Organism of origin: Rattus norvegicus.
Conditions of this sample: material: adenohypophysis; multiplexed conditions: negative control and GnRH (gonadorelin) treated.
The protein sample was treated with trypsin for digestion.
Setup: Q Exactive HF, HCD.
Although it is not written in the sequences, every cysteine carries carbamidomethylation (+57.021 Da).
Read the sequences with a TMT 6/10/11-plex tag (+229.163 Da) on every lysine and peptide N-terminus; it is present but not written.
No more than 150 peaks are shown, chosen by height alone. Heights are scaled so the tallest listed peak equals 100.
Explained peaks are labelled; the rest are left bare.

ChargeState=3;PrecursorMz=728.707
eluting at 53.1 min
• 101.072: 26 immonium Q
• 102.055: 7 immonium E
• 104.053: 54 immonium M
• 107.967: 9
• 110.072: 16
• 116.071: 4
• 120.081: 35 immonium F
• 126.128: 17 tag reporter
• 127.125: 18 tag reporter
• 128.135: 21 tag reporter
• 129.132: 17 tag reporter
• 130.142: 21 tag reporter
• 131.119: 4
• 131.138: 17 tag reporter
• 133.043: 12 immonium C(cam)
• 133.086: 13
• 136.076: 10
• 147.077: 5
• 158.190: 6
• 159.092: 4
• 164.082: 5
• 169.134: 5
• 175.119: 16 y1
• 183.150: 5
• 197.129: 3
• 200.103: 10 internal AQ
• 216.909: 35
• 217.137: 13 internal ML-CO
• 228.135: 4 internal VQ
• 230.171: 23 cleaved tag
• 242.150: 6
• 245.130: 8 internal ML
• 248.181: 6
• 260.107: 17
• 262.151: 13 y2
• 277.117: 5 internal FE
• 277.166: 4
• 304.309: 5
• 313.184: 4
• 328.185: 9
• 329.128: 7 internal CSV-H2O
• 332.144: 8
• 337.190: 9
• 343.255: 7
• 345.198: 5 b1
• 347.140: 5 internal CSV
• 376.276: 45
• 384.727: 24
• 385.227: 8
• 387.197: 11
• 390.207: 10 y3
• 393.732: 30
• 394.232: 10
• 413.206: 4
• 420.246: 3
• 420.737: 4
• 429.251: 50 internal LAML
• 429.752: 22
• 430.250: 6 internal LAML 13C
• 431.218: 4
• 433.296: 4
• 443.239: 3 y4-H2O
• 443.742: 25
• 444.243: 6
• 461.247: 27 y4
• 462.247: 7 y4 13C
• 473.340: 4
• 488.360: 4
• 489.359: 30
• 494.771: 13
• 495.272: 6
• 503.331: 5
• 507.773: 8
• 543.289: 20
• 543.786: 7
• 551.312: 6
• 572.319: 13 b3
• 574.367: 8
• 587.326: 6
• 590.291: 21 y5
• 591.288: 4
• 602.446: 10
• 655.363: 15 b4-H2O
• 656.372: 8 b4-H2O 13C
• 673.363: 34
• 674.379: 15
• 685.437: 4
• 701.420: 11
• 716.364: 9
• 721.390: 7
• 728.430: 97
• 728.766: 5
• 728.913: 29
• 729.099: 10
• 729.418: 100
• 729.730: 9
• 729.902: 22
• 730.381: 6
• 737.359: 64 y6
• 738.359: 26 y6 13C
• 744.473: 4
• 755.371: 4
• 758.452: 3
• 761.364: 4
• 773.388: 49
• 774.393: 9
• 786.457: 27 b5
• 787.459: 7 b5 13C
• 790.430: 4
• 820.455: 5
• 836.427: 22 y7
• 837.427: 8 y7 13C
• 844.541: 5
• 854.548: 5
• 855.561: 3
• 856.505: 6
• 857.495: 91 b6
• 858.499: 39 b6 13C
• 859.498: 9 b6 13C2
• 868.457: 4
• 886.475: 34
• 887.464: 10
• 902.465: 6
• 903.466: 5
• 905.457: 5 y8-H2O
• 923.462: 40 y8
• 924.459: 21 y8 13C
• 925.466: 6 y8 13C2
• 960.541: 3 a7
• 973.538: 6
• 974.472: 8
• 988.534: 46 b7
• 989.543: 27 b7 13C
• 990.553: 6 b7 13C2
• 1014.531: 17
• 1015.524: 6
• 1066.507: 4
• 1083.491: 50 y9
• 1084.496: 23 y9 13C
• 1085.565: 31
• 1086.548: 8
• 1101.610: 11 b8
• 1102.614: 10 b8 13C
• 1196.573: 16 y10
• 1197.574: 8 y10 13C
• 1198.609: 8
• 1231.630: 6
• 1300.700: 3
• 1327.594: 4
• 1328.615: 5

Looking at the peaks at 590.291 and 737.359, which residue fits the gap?
Between the peaks lies a gap of 147.068, matching phenylalanine (F), for which the residue mass is 147.068.

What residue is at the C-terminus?
Arginine, i.e. R.

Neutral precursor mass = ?
From (m/z − 1.00728) × 3 we get 2183.099 Da.

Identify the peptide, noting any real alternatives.
DVQTLAMLCSVFEAQSR
Match confidence: 0.99
Other possibilities: none close

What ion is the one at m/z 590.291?
The annotation at m/z 590.291 is y5, which stands for the last 5 residues (EAQSR), charge 1+.

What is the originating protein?
WD repeat domain 59 (Wdr59, A0A8I6G9F8), residues 767 to 783; it is shared, with other genes numbering 1.